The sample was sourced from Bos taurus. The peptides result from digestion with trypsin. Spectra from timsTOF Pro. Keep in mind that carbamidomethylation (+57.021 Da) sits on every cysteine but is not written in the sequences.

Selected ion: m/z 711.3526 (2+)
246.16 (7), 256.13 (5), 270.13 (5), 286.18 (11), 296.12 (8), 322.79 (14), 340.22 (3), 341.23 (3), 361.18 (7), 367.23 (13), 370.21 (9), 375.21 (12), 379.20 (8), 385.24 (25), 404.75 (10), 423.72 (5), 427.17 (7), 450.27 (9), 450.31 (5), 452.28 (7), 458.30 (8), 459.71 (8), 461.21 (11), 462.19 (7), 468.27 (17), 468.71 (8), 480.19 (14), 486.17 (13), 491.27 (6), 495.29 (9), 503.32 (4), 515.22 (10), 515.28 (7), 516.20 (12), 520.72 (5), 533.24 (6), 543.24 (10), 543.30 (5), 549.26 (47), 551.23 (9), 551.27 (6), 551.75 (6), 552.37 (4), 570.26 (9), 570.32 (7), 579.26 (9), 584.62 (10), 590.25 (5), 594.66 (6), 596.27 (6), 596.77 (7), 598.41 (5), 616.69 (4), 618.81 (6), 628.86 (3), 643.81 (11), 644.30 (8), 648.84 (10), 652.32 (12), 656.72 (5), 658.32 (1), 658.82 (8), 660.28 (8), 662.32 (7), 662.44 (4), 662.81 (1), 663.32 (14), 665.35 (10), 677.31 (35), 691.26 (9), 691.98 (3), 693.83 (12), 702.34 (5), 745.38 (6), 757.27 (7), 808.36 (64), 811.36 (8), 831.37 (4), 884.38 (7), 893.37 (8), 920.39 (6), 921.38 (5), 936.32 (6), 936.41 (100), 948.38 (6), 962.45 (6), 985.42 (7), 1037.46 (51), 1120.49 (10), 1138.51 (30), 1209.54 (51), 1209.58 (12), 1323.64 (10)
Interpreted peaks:
246.16	y2 +AR
361.18	y3 +D
549.26	y5 +ST
677.31	y6 +Q
808.36	y7 +M
936.41	y8 +Q
468.71	y8^2
1037.46	y9 +T
1138.51	y10 +T
1209.54	y11 +A
385.24	b4
745.38	b7 +TQM
660.28	y6-NH3
459.71	y8-H2O^2
1120.49	y10-H2O
596.27	y11-H2O^2
596.77	y11-NH3^2
367.23	b4-H2O
468.27	b5-H2O
702.34	precursor-H2O^2
286.18	internal-LAT
Candidate peptides:
1. VLATTQMQSTDAR (secure)
Mass error: -5.2 ppm
Share of listed intensity explained: 49%
Residues the ladder does not order: V1-L2, S9-T10, A12-R13